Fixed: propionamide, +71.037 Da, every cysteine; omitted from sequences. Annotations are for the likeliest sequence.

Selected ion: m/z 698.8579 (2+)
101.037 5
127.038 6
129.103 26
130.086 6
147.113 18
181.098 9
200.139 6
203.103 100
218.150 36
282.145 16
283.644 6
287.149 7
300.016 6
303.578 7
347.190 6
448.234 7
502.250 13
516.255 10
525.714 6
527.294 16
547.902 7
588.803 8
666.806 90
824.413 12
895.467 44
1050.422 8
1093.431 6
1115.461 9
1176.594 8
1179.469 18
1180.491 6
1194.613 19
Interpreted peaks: 203.103 (y2), 502.250 (y5), 200.139 (b2), 527.294 (b6), 895.467 (b10), 448.234 (b10++), 1194.613 (b13), 1176.594 (b13-H2O), 588.803 (b13-H2O++)
Candidate: KAGQAAPAEAPTTPS (0.90)
Monoisotopic mass: 1395.6994 Da; Share of listed intensity explained: 40%; Bonds covered: 4 of 14; Protein's organism: Bos taurus; Residues whose order the peaks leave open: K1-A2, G3-A6, P7-A10, P11-T13, P14-S15

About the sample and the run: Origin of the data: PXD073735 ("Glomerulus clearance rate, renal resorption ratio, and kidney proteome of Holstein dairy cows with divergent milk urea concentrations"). Sample species: Bos taurus. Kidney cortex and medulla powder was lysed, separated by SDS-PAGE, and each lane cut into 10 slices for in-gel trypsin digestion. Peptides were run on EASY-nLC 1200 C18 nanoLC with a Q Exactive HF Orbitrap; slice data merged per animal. Sample details: strain: German Holstein; material: kidney cortex and medulla; medium: total mixed ration, 15% crude protein. The proteins were cleaved with trypsin. Data were collected on Q Exactive HF.